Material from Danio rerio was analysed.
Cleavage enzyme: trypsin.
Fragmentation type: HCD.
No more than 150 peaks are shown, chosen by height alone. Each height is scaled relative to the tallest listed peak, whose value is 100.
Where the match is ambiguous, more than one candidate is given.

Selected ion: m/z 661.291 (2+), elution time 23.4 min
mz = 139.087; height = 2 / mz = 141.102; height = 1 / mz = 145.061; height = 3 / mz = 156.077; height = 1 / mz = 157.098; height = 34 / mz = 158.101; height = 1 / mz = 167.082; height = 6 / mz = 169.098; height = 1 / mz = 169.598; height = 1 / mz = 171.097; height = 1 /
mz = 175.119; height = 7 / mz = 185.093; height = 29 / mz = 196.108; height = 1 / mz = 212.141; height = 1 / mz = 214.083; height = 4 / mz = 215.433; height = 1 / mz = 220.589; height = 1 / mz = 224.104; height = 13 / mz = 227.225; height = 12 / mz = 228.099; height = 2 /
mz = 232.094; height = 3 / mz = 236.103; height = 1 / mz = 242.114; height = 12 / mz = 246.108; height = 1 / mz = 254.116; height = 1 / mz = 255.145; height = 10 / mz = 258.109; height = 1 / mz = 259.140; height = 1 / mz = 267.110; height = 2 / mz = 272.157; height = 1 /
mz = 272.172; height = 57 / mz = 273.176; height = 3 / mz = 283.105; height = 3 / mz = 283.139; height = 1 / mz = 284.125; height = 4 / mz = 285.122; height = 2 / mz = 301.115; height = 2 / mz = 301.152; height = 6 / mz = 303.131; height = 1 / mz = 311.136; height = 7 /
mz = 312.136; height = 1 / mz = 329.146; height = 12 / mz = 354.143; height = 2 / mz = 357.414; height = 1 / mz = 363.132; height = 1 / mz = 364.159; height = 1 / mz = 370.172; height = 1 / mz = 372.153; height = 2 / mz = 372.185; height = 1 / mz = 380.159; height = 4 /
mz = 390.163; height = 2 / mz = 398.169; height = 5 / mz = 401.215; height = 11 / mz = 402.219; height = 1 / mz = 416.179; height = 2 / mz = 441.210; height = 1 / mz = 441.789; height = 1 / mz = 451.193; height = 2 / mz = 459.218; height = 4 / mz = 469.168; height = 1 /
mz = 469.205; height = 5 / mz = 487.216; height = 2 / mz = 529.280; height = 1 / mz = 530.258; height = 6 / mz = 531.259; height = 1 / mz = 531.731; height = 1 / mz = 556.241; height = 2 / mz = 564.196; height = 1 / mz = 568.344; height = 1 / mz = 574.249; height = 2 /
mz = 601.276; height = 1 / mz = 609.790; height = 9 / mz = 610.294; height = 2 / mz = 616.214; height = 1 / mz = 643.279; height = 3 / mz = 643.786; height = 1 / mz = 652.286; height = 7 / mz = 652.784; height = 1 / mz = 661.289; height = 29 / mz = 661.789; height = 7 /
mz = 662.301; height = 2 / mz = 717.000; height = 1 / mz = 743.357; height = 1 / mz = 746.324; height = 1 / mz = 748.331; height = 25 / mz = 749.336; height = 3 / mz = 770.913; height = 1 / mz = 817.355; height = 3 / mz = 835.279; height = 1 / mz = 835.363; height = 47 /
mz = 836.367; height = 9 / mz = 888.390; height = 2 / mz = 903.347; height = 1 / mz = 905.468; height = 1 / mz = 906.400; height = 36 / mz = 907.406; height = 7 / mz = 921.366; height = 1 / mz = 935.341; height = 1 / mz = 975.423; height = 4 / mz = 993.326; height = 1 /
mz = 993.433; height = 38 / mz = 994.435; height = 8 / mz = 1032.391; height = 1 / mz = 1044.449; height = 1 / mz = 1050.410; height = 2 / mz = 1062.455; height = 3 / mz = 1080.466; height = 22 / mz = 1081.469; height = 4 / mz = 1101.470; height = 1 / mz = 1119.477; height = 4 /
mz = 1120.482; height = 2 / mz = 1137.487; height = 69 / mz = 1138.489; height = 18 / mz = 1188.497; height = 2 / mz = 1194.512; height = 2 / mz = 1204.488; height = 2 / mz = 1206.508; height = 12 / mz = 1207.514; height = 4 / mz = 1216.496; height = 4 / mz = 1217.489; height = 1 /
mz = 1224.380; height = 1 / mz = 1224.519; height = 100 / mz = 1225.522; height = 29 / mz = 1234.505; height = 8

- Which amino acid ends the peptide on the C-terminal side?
  The residue is arginine (R).

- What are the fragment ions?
  175.119: y1 +R
272.172: y2 +P
401.215: y3 +E
530.258: y4 +E
748.331: y6 +SM
835.363: y7 +S
906.400: y8 +A
993.433: y9 +S
1080.466: y10 +S
1137.487: y11 +G
1224.519: y12 +S
185.093: b2 +PS
242.114: b3 +G
329.146: b4 +S
416.179: b5 +S
487.216: b6 +A
574.249: b7 +S
921.366: b10 +SME
1050.410: b11 +E
255.145: y2-NH3
817.355: y7-H2O
888.390: y8-H2O
975.423: y9-H2O
1062.455: y10-H2O
531.731: y10-H2O(2+)
1119.477: y11-H2O
1206.508: y12-H2O
167.082: b2-H2O
224.104: b3-H2O
311.136: b4-H2O
398.169: b5-H2O
469.205: b6-H2O
556.241: b7-H2O
903.347: b10-H2O
1032.391: b11-H2O
157.098: a2
301.152: a4
459.218: a6
652.286: prec-H2O(2+)
661.289: prec(2+)
145.061: internal SG
214.083: internal SGS-H2O
228.099: internal SSA-H2O
232.094: internal SGS
246.108: internal SSA
303.131: internal GSSA
158.101: a2 isotope
273.176: y2 isotope
312.136: b4-H2O isotope
402.219: y3 isotope
531.259: y4 isotope
652.784: prec-H2O(2+) isotope
661.789: prec(2+) isotope
749.336: y6 isotope
836.367: y7 isotope
907.406: y8 isotope
994.435: y9 isotope
1081.469: y10 isotope
1120.482: y11-H2O isotope
1138.489: y11 isotope
1207.514: y12-H2O isotope
1225.522: y12 isotope

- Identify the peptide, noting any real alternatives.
  PSGSSASSMEEPR (99%)

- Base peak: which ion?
  At m/z 1224.519: y12, corresponding to the last 12 residues (SGSSASSMEEPR), charge 1+.